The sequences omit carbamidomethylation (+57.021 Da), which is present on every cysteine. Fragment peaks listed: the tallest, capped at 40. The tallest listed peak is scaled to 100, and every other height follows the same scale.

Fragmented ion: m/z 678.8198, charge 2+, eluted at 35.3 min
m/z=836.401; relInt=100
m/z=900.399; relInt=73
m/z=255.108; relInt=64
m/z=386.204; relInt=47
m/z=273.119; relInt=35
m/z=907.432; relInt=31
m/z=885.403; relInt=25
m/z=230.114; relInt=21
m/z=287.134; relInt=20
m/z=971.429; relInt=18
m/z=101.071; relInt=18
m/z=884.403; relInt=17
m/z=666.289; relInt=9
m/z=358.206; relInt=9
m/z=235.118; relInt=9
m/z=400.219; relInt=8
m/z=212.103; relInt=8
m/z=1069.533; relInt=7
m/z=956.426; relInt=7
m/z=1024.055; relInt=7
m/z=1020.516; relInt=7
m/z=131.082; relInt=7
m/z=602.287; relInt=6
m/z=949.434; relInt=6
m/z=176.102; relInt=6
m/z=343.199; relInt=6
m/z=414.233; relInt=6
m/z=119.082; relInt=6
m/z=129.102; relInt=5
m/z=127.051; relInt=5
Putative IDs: {"(carb)-TQLAPHSEQM(ox)R": 0.90}
Theoretical neutral mass: 1355.6252 Da; Mass error: -0.1 ppm; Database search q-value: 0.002; Neutral mass: 1355.625 Da
Fragment matches: 101.071 Q immonium, 235.118 internal-PH, 255.108 b(2)-H2O, 273.119 b(2), 358.206 a(3), 386.204 b(3), 602.287 y(5)-CH4SO, 666.289 y(5), 836.401 y(7)-CH4SO, 900.399 y(7), 907.432 b(8), 971.429 y(8), 1020.516 y(9)-CH4SO

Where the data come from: Digestion was done with trypsin. These spectra were measured on Q Exactive Plus.